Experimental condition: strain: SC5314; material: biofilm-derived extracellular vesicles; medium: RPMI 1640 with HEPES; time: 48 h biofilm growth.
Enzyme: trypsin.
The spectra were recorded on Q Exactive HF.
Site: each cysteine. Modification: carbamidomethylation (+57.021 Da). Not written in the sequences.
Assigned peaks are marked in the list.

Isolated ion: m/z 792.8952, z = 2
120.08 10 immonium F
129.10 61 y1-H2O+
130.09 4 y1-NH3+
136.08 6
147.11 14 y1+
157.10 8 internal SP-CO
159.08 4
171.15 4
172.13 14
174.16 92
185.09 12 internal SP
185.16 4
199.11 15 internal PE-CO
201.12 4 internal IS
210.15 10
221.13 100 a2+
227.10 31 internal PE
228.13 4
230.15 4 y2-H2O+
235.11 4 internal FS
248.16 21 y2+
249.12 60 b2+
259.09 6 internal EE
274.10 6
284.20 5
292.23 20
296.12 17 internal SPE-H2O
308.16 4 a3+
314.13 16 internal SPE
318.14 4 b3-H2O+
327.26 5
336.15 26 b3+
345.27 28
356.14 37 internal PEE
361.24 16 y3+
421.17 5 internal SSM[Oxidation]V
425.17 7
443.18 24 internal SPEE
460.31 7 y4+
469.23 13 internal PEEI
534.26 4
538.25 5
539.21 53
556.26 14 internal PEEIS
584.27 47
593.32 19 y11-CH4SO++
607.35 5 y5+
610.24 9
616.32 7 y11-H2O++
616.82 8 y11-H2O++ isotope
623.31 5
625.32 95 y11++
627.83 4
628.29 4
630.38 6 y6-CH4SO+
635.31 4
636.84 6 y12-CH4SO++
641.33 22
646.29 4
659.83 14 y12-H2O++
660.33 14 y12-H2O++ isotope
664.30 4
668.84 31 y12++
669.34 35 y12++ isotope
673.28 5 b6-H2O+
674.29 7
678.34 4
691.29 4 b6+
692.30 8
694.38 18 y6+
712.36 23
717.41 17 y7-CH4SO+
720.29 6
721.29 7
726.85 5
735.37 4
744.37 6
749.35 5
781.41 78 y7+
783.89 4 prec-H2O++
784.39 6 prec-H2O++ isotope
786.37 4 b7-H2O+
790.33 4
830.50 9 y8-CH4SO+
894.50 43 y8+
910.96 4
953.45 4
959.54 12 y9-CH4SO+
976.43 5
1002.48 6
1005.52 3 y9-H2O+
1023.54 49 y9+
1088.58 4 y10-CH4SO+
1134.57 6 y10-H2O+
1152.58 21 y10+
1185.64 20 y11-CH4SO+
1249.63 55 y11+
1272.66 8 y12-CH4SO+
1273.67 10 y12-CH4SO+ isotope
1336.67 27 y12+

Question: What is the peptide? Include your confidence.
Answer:
1. TFSPEEISSM[Oxidation]VLTK (confident, 99%)